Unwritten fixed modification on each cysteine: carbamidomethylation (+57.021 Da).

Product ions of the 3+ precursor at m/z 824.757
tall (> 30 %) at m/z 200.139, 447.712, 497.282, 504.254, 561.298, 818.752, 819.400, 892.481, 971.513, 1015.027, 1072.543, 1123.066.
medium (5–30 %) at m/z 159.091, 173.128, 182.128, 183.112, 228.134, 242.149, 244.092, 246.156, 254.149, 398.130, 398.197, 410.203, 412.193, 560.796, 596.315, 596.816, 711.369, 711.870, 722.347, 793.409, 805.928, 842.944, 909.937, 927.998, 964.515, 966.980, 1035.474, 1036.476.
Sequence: QVTDSSAVVSIYRVFQEQYPR
Confidence: 0.90
Not ruled out: nothing close
Formula: C110H170N30O35; Calculated mass: 2471.2445 Da; Intensity explained: 37%; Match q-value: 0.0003; Protein match: N(Alpha)-acetyltransferase 15/16, isoform A (Naa15-16, Q9VWI2); Location: 269-289
Peak labels: 200.139: a2, 228.134: b2, 793.409: y12++, 818.752: parent-H2O+++, 842.944: y13++, 892.481: y14++, 927.998: y15++, 971.513: y16++, 1015.027: y17++, 1072.543: y18++, 1123.066: y19++

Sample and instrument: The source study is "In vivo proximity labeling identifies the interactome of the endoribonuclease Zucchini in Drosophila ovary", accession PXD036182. Biological source: Drosophila melanogaster. Recorded for this sample: material: ovary; genotype: transgenic Zucchini-TurboID; treatment: bait: Zucchini-TurboID; extract: streptavidin-enriched biotinylated peptides. The peptides come from proteins digested with trypsin. MS2 spectra: HCD, acquired on Orbitrap Eclipse.